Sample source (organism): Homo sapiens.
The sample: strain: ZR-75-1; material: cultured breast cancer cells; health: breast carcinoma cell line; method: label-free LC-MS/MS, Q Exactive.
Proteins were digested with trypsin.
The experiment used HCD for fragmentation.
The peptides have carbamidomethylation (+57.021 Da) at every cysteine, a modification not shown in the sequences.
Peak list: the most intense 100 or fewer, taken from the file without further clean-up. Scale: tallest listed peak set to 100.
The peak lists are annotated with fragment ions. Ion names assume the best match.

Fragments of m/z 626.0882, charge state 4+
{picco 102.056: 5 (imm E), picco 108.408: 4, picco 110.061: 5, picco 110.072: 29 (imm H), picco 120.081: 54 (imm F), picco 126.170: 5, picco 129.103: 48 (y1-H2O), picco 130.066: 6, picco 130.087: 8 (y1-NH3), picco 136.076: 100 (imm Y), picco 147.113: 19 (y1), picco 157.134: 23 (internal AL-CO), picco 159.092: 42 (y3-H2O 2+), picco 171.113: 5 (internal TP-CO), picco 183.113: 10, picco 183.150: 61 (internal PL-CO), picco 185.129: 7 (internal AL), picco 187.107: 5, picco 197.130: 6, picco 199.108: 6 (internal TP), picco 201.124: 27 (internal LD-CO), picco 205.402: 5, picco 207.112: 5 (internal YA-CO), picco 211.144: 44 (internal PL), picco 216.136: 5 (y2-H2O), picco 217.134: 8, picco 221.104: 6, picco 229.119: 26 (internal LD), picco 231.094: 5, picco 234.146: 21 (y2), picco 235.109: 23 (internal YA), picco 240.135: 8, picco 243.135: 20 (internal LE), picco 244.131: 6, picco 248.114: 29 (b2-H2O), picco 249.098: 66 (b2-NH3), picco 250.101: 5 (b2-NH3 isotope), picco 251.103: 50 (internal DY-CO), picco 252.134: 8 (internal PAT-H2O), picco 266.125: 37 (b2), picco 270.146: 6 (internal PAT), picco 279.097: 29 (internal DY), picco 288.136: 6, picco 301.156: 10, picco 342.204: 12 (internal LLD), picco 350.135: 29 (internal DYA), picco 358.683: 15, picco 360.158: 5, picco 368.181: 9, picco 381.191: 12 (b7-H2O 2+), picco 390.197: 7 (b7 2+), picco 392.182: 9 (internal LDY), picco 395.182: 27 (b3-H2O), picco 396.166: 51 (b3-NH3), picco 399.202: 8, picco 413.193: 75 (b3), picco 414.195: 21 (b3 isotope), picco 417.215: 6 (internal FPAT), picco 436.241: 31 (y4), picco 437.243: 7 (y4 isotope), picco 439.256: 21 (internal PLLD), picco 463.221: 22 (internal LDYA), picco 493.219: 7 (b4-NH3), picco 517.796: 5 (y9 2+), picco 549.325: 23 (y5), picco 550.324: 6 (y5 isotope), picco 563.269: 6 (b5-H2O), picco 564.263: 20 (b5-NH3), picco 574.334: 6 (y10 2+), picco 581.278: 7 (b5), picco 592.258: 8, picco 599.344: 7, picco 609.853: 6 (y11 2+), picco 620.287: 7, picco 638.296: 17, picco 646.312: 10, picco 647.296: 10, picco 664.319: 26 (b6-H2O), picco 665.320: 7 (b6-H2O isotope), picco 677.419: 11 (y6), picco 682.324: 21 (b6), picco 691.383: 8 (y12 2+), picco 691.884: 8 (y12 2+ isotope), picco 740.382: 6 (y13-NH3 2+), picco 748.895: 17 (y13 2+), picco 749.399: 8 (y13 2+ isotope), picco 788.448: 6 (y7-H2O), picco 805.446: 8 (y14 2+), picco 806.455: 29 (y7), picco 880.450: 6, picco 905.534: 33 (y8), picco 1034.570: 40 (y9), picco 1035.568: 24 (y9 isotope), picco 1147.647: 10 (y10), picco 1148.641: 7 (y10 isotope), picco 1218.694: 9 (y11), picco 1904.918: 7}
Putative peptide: QHFPATPLLDYALEVEKITTSK
Match probability: 99%
Mods: none
Molecular formula: C115H181N27O35
Theoretical neutral mass: 2500.3213 Da
Intensity explained: 88%
Organism: Homo sapiens
Neutral mass: 2500.324 Da